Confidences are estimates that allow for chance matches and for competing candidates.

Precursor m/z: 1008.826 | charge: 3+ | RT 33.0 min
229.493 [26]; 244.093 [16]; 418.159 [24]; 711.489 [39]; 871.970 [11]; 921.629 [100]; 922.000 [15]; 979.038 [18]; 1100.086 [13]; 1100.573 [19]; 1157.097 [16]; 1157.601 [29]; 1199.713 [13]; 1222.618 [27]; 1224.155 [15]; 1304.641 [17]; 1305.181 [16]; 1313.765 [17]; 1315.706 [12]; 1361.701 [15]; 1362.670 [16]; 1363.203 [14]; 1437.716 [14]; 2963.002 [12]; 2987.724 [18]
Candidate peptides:
- SSQDYMNNELTYGAHNYDPIPVVLKR (prob. 90%)
Modifications: none | Theoretical neutral mass: 3023.4447 Da | Matched intensity: 58% | Bond coverage: 9 of 25 | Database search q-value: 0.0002 | Observed mass: 3023.456 Da | Order not fixed by the main ion series: S1-D4, N8-L10, T11-H15, Y17-D18, P19-I20, P21-R26
Identified fragments:
int QD	244.093
b4	418.159
y6	711.489
y8	921.629
y16^2	922.000
y19^2	1100.086
y20^2	1157.097
y20^2 13C	1157.601
y10	1199.713
y21^2	1222.618
y11	1313.765

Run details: Enzyme used for proteolysis: trypsin. Fragmentation type: HCD.